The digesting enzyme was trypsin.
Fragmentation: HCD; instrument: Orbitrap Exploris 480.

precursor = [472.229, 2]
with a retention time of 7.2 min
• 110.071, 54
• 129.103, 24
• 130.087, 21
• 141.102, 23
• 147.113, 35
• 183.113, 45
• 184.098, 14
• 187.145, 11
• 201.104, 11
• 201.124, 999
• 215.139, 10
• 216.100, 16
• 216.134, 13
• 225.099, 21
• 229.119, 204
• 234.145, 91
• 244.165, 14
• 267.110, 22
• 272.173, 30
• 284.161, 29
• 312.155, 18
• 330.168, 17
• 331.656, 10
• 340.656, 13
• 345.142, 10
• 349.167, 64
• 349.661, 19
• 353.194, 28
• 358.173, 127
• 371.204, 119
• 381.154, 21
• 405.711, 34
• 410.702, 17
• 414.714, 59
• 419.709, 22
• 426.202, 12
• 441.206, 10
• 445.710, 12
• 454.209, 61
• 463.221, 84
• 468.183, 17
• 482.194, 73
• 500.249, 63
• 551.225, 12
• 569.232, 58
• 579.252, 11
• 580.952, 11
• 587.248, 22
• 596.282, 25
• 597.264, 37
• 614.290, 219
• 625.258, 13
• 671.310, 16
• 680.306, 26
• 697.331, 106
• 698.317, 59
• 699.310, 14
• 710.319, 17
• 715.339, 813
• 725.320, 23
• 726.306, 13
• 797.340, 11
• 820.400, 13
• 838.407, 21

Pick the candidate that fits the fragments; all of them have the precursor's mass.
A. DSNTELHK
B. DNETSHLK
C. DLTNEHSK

DLTNEHSK, option C. Count the b and y ions that match: 4 for A, 3 for B and 12 for C.

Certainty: 0.99
Identified fragments: 110.071 = imm H; 129.103 = y1-H2O; 130.087 = y1-NH3; 147.113 = y1; 187.145 = internal LT-CO; 201.124 = a2; 215.139 = internal LT; 216.100 = internal TN; 216.134 = y2-H2O; 225.099 = internal HS; 229.119 = b2; 234.145 = y2; 267.110 = internal EH; 312.155 = b3-H2O; 330.168 = b3; 345.142 = internal TNE; 349.167 = y6-H2O^2+; 349.661 = y6-NH3^2+; 353.194 = y3-H2O; 358.173 = y6^2+; 371.204 = y3; 381.154 = internal NEH; 405.711 = y7-H2O^2+; 414.714 = y7^2+; 426.202 = b4-H2O; 463.221 = prec-H2O^2+; 468.183 = internal NEHS; 500.249 = y4; 596.282 = y5-H2O; 597.264 = y5-NH3; 614.290 = y5; 697.331 = y6-H2O; 698.317 = y6-NH3; 710.319 = b6; 715.339 = y6; 797.340 = b7